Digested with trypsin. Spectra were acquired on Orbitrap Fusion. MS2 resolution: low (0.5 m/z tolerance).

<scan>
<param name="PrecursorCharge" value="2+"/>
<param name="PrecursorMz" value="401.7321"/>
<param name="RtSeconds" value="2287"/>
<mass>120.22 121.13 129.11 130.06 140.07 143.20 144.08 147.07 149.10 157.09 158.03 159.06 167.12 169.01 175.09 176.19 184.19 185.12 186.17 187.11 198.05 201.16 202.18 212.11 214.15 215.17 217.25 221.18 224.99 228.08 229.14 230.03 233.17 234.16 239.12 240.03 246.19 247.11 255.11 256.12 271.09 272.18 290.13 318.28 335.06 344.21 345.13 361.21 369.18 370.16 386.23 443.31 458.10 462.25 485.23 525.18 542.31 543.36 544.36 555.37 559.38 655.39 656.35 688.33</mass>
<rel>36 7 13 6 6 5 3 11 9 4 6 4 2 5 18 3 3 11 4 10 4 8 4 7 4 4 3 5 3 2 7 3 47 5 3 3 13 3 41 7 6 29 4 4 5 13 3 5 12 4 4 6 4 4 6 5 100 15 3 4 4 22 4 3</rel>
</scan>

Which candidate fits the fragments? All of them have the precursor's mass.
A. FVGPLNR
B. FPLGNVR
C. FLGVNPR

Choice C, FLGVNPR. Matching b and y ions: 3 for A, 2 for B and 7 for C.

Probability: 99%
Matched peaks:
m/z 175.09: y1
m/z 272.18: y2
m/z 386.23: y3
m/z 485.23: y4
m/z 542.31: y5
m/z 655.39: y6
m/z 318.28: b3
m/z 157.09: y1-H2O
m/z 255.11: y2-NH3
m/z 369.18: y3-NH3
m/z 233.17: a2
m/z 290.13: a3
m/z 370.16: y3-NH3 isotope
m/z 543.36: y5 isotope
m/z 656.35: y6 isotope